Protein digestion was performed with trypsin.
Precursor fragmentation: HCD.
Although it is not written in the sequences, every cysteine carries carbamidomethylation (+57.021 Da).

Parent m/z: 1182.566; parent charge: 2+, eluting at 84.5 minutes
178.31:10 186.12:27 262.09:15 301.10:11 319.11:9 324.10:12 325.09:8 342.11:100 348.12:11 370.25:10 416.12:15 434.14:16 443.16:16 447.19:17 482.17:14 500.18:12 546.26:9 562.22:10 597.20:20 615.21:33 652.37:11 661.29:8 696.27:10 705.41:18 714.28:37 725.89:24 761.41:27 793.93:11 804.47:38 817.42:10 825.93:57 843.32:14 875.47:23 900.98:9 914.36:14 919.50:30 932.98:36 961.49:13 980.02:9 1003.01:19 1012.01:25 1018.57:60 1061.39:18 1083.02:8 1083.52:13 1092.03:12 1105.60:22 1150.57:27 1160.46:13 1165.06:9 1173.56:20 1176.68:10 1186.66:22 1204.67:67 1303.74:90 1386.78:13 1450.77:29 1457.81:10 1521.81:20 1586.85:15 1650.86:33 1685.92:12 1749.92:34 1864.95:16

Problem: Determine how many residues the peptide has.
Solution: Number of residues: 22.

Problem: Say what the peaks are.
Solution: 342.11 (y2+ +CY), 443.16 (y3+ +T), 500.18 (y4+ +G), 615.21 (y5+ +D), 714.28 (y6+ +V), 843.32 (y7+ +E), 914.36 (y8+ +A), 1061.39 (y9+ +M(ox)), 1160.46 (y10+ +V), 370.25 (b4+), 705.41 (b7+ +PTH), 804.47 (b8+ +V), 919.50 (b9+ +N(deam)), 1018.57 (b10+ +V), 1105.60 (b11+ +S), 1204.67 (b12+ +V), 1303.74 (b13+ +V), 652.37 (b13++), 1450.77 (b14+ +M(ox)), 725.89 (b14++), 1521.81 (b15+ +A), 761.41 (b15++), 1650.86 (b16+ +E), 825.93 (b16++), 1749.92 (b17+ +V), 875.47 (b17++), 1864.95 (b18+ +D), 932.98 (b18++), 961.49 (b19++ +G), 1012.01 (b20++ +T), 1092.03 (b21++ +C), 324.10 (y2-H2O+), 482.17 (y4-H2O+), 597.20 (y5-H2O+), 696.27 (y6-H2O+), 1186.66 (b12-H2O+), 1386.78 (b14-CH4SO+), 1457.81 (b15-CH4SO+), 1586.85 (b16-CH4SO+), 817.42 (b16-NH3++), 1685.92 (b17-CH4SO+), 1003.01 (b20-H2O++), 1083.02 (b21-H2O++), 1083.52 (b21-NH3++), 1176.68 (a12+), 1150.57 (precursor-CH4SO++), 1173.56 (precursor-H2O++), 186.12 (internal GK), 262.09 (internal TC), 301.10 (internal GTC-H2O), 319.11 (internal GTC), 348.12 (internal M(ox)AE), 434.14 (internal DGTC), 447.19 (internal VM(ox)AE)

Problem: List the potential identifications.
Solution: {"LAGKPTHVN(deam)VSVVM(ox)AEVDGTCY": "99%"}

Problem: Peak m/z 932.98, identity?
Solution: m/z: 932.98 | Ion: b18++ | Description: the first 18 residues (LAGKPTHVNVSVVMAEVD), charge 2+